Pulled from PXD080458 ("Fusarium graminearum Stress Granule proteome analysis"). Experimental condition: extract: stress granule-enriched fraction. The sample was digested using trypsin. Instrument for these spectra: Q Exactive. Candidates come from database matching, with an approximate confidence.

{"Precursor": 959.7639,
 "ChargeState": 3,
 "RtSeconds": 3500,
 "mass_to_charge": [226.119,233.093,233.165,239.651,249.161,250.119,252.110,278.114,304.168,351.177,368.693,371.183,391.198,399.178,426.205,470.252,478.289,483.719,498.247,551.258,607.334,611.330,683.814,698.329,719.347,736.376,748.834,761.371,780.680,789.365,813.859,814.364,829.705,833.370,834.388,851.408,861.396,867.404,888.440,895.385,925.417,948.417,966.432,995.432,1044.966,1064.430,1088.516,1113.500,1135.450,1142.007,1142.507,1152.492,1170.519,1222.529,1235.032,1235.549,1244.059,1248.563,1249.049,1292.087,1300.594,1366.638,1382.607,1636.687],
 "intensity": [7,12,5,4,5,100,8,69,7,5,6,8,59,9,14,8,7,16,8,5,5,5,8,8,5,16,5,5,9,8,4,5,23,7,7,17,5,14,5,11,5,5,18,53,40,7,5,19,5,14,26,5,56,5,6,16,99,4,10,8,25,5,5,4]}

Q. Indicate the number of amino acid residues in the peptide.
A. Number of residues: 24.

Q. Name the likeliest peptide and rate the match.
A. NYIFGGHVAEYMETLADDDEERFR
Estimated confidence: 0.99
Competing matches: none

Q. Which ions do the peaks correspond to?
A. 239.651 y3^2+; 250.119 a2; 252.110 int. GGH; 278.114 b2; 304.168 y4^2+; 351.177 int. GGHV; 368.693 y5^2+; 391.198 b3; 399.178 int. FGGH; 426.205 y6^2+; 478.289 y3; 483.719 y7^2+; 607.334 y4; 683.814 y11^2+; 719.347 y5-NH3; 736.376 y5; 761.371 a7; 789.365 b7; 813.859 y13^2+; 814.364 y13^2+ 13C; 829.705 y21^3+; 834.388 y6-NH3; 851.408 y6; 867.404 y22^3+; 888.440 b8; 895.385 y14^2+; 948.417 y7-H2O; 966.432 y7; 995.432 y16^2+; 1044.966 y17^2+; 1064.430 y8-NH3; 1088.516 b10; 1113.500 y18^2+; 1142.007 y19^2+; 1142.507 y19^2+ 13C; 1152.492 y9; 1170.519 y20^2+; 1235.032 y21-H2O^2+; 1235.549 y21-NH3^2+; 1244.059 y21^2+; 1248.563 y10-NH3; 1292.087 y22-NH3^2+; 1300.594 y22^2+; 1366.638 y11; 1382.607 b12